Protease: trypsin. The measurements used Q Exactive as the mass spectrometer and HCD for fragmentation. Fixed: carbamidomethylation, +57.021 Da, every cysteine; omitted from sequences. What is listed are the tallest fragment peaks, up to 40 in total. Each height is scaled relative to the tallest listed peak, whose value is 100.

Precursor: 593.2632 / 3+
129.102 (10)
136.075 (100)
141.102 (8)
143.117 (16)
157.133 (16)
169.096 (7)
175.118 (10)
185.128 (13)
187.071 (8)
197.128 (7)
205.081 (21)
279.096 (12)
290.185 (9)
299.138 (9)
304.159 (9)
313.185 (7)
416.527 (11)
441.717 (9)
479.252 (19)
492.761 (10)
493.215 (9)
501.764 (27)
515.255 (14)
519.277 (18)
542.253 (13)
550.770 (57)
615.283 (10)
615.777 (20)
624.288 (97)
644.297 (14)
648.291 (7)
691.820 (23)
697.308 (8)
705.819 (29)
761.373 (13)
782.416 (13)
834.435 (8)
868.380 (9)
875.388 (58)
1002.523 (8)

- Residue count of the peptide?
  It has 14 residues.

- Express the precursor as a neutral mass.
  1776.768 Da, where the mass equals 3 times (m/z − 1.00728).

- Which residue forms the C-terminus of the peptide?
  Alanine, symbol A.

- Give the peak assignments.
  {"205.081": "y2 +DA", "519.277": "b4", "441.717": "b7++ +PHE", "515.255": "b8++ +F", "550.770": "b9++ +A", "624.288": "b10++ +M(ox)", "705.819": "b11++ +Y", "187.071": "y2-H2O", "542.253": "b9-NH3++", "615.283": "b10-H2O++", "615.777": "b10-NH3++", "697.308": "b11-NH3++", "279.096": "internal-YD", "136.075": "Y immonium"}

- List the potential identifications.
  QRPHPHEFAM(ox)YYDA [99%]

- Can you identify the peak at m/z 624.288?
  mz=624.288; ion=b10++; description=the first 10 residues (QRPHPHEFAM), charge 2+

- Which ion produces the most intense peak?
  m/z 136.075 is assigned as Y immonium, that is, the immonium ion of tyrosine.